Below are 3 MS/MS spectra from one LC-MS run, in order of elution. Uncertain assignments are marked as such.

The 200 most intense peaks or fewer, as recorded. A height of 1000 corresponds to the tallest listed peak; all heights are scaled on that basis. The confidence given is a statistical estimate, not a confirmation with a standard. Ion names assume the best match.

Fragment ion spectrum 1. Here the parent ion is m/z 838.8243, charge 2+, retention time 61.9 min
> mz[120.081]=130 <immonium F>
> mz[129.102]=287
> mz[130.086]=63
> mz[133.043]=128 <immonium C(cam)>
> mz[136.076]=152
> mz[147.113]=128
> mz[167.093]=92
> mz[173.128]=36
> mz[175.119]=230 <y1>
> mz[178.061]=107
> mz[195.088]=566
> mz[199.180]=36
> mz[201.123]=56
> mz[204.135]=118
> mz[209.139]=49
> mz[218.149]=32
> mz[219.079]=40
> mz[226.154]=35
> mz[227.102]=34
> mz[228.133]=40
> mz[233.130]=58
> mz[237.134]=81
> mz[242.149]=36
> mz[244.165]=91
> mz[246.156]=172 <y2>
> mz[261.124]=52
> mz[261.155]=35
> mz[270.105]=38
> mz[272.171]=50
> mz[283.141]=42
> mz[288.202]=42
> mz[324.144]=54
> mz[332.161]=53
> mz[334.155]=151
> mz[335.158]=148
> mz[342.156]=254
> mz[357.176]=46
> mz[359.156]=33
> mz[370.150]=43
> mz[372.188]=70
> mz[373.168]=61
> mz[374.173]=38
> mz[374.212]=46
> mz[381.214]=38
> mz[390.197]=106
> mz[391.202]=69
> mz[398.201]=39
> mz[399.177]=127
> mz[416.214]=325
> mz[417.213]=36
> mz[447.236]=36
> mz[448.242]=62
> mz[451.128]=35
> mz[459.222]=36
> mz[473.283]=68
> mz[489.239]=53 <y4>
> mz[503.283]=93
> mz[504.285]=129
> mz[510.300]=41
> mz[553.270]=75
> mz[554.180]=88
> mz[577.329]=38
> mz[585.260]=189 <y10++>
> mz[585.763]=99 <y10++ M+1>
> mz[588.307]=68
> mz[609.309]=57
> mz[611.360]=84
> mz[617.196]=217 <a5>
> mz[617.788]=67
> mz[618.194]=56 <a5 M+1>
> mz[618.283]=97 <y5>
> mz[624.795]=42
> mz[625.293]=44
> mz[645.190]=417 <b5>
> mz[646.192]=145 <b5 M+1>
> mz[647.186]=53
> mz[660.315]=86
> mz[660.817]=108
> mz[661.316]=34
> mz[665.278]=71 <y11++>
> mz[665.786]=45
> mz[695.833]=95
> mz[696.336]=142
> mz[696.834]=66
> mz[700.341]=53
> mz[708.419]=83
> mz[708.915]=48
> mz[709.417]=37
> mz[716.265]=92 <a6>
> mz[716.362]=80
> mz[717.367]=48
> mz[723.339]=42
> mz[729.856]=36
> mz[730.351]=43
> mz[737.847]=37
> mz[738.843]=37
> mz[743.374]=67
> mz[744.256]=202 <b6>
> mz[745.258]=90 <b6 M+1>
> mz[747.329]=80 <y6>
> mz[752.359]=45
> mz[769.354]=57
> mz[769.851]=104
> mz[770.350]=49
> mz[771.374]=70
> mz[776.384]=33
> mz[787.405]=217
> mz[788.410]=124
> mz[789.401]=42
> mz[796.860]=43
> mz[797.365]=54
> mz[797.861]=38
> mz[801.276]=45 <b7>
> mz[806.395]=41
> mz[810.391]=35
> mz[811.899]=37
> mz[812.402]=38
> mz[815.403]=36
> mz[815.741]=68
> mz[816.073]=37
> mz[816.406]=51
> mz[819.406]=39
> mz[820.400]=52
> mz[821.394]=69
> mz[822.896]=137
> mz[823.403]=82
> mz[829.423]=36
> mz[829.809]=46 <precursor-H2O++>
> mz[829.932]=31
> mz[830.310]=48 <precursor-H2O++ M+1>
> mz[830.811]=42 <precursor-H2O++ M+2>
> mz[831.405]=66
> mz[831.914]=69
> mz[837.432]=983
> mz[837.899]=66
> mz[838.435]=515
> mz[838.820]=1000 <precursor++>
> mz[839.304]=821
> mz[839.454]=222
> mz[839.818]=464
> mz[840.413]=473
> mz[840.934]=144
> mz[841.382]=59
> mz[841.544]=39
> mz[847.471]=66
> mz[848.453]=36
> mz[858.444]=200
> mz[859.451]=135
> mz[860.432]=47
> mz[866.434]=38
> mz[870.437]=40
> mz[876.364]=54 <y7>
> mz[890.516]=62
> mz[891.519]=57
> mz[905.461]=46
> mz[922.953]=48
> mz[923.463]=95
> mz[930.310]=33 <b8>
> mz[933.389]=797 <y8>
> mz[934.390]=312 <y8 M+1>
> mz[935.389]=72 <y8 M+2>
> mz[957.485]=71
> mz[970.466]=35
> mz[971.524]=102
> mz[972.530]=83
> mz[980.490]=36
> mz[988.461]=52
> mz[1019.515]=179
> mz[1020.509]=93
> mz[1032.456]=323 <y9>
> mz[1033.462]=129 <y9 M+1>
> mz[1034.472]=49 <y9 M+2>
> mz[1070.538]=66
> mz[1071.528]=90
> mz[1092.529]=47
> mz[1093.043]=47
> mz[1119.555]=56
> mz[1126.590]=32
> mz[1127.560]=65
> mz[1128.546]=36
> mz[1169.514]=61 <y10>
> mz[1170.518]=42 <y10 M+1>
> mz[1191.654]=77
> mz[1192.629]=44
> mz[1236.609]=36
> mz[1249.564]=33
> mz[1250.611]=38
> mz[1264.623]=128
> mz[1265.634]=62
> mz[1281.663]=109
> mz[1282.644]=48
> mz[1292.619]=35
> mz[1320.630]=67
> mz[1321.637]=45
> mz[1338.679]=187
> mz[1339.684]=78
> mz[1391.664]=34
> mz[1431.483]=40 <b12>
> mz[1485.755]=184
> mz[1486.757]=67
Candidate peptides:
* C[Pyro-carbamidomethyl]GFC[Carbamidomethyl]HVGEEENEAR (confidence 70%)
* none of these (confidence 30%)
Precursor neutral mass: 1675.634 Da

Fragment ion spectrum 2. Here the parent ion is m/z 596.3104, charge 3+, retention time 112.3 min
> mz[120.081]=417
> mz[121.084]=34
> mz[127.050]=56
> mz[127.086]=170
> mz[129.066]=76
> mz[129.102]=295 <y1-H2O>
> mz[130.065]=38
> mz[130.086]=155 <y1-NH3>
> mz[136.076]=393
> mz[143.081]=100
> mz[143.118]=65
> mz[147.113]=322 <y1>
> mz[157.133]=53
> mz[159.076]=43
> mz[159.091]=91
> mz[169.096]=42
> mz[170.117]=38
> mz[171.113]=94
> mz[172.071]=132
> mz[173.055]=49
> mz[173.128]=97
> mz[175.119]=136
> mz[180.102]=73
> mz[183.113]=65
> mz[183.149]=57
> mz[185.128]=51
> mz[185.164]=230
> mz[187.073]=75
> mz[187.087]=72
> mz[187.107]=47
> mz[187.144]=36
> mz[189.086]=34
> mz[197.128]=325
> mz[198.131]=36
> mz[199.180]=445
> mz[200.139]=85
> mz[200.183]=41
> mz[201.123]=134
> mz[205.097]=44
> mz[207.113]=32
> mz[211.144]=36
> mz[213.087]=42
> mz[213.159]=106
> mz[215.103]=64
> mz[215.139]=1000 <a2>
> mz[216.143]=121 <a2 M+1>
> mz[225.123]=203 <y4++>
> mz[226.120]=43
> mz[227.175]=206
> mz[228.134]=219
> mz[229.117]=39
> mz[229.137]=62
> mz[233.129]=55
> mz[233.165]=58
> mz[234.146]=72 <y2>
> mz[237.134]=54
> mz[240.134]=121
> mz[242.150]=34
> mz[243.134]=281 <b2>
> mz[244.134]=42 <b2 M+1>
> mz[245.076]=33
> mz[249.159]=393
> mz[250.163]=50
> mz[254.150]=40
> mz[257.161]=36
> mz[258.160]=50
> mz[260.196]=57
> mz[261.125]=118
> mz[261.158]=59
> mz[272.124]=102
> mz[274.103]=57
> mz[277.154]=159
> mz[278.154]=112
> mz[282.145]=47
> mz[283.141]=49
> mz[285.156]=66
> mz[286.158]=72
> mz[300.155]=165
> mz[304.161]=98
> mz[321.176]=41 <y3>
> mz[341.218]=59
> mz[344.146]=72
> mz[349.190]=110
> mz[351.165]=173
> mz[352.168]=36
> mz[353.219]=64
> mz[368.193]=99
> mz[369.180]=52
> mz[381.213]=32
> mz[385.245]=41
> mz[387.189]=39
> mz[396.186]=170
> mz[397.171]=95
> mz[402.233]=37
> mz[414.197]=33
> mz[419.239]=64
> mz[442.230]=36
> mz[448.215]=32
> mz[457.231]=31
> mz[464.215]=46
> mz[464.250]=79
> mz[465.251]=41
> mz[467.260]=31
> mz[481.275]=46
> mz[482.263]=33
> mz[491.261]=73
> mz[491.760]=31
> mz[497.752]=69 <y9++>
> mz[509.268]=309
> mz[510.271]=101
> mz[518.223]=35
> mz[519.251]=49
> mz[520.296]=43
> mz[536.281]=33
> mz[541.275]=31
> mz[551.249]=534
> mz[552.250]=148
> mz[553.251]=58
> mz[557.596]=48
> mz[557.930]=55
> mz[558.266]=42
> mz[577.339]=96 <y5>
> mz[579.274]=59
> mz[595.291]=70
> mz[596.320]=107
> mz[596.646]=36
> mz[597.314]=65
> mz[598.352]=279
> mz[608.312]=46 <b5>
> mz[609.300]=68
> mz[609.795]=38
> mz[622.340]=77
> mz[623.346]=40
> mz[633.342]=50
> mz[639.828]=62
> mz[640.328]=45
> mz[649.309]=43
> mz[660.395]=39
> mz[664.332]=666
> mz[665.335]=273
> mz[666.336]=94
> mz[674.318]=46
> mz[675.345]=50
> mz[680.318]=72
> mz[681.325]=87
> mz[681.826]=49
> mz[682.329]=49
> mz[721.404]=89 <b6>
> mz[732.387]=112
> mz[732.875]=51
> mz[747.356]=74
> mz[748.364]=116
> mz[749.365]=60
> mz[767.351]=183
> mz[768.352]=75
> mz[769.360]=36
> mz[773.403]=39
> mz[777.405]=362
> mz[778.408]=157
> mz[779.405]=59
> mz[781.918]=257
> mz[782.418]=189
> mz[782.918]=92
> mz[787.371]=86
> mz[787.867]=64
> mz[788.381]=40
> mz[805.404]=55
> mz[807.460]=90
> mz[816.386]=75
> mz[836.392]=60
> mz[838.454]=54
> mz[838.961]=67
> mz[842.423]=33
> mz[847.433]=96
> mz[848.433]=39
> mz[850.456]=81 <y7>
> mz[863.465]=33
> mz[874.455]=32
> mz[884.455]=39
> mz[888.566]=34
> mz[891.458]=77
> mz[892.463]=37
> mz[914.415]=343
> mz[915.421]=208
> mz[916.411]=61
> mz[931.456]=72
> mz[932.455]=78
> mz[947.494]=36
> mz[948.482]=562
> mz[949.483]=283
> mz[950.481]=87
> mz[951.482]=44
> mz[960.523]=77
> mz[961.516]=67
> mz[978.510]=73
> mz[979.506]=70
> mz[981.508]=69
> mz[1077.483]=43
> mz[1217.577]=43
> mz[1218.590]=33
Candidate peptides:
* LEDHLLAGSC[Carbamidomethyl]LKQSSK with an M+1 precursor (confidence 40%)
* none of these (confidence 60%)
Precursor neutral mass: 1785.909 Da (M+1 peak)

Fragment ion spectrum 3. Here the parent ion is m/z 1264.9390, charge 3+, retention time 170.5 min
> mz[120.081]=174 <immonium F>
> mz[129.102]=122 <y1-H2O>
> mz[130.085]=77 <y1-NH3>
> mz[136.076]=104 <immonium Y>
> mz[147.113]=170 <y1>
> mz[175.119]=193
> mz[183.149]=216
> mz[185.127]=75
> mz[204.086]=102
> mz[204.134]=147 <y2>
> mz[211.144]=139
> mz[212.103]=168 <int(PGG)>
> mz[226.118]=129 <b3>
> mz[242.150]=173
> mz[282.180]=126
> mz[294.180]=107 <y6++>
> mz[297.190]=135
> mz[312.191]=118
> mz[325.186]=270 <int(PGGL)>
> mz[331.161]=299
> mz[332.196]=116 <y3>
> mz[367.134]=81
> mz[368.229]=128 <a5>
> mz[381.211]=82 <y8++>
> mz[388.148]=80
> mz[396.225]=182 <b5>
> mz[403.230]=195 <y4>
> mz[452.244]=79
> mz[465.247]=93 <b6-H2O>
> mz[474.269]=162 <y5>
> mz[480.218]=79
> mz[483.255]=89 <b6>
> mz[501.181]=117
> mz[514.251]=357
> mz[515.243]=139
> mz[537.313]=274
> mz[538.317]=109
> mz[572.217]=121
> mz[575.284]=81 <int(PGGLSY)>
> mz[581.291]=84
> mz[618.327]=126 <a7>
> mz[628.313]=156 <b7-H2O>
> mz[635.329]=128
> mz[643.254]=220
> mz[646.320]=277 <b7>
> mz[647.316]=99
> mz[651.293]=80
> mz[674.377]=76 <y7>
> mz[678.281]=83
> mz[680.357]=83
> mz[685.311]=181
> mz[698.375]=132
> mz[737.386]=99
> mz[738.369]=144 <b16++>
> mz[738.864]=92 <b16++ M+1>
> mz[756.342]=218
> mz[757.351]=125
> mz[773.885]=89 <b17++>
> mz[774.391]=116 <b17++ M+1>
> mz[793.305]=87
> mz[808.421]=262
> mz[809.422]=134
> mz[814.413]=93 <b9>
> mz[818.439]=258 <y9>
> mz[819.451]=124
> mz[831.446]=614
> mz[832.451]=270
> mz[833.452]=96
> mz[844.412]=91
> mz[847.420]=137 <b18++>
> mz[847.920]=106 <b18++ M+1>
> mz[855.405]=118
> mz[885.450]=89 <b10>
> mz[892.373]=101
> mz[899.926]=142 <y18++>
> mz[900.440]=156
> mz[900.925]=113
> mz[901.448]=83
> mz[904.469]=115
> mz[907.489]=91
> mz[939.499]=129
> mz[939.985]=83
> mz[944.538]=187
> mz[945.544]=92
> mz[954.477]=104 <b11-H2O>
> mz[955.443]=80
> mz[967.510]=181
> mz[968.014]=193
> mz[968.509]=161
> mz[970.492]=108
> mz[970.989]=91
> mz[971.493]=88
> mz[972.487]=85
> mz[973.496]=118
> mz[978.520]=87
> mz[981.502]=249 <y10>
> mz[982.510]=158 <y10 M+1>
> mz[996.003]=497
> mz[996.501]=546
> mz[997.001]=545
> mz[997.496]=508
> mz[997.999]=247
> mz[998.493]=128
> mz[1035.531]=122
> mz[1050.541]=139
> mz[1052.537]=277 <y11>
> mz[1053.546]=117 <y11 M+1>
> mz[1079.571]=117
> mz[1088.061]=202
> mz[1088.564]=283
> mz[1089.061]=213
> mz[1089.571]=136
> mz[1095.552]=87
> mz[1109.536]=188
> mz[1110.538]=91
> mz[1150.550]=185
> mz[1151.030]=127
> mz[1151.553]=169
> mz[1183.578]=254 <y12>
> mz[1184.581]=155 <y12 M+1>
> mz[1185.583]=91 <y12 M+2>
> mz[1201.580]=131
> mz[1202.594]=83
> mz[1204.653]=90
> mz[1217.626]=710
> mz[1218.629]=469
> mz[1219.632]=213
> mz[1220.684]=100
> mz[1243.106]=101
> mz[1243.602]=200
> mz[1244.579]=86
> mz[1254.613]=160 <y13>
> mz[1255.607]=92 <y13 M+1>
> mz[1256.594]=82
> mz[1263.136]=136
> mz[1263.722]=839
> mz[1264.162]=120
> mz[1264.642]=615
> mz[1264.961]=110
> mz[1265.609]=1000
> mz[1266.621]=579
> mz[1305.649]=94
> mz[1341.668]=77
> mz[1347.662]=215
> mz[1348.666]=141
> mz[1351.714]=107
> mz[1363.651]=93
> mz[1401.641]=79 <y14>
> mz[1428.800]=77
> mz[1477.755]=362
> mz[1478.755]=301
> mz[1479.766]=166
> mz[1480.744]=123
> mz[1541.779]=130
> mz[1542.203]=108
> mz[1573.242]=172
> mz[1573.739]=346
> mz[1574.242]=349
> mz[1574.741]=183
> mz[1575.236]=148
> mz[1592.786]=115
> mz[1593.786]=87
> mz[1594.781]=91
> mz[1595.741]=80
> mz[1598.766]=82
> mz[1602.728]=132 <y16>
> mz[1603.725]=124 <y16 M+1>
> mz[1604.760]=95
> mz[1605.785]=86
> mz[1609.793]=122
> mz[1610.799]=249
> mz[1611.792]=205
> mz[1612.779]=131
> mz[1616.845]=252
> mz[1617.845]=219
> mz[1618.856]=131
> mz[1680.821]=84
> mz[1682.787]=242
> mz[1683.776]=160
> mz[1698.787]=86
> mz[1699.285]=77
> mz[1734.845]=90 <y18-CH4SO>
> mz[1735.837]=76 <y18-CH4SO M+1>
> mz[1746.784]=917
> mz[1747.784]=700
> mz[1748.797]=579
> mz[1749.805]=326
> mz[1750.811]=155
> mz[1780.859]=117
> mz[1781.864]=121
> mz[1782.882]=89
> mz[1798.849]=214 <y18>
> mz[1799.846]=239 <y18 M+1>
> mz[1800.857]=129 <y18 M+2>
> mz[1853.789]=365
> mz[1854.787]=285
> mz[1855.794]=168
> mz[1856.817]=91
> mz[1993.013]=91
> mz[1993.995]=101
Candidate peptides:
* APGGLSYPAASPTPHAAFLADPVSNM[Oxidation]AMAYGSSLAAQGK with an M+2 precursor (confidence 99%)
Precursor neutral mass: 3791.795 Da (M+2 peak)

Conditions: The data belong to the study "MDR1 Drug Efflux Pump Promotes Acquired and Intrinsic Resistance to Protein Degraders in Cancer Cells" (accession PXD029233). Organism of origin: Homo sapiens. Sample details: strain: SUM159; material: cancer cells; resistance: MZ1-resistant; extract: total proteome. The digestion used trypsin. For these spectra the fragmentation method was HCD.